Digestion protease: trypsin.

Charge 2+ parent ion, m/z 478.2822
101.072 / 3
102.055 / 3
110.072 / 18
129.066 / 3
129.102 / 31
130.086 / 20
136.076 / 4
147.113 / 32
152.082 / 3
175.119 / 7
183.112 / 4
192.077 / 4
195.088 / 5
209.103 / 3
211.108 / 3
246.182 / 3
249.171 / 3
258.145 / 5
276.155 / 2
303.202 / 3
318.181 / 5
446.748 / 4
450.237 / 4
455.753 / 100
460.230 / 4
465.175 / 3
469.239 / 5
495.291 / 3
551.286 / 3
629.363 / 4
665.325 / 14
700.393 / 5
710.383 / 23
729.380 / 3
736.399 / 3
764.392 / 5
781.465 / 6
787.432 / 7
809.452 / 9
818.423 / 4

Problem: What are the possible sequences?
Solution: KELQPGGVK, fairly confident

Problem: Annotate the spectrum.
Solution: 101.072 Q immonium | 102.055 E immonium | 129.102 y1-H2O | 130.086 y1-NH3 | 147.113 y1 | 246.182 y2 | 258.145 b2 | 303.202 y3 | 318.181 b6-H2O^2+ | 710.383 b7 | 809.452 b8

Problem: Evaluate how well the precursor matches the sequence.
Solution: We calculate m/z 478.2822, so the error is 0.0 ppm.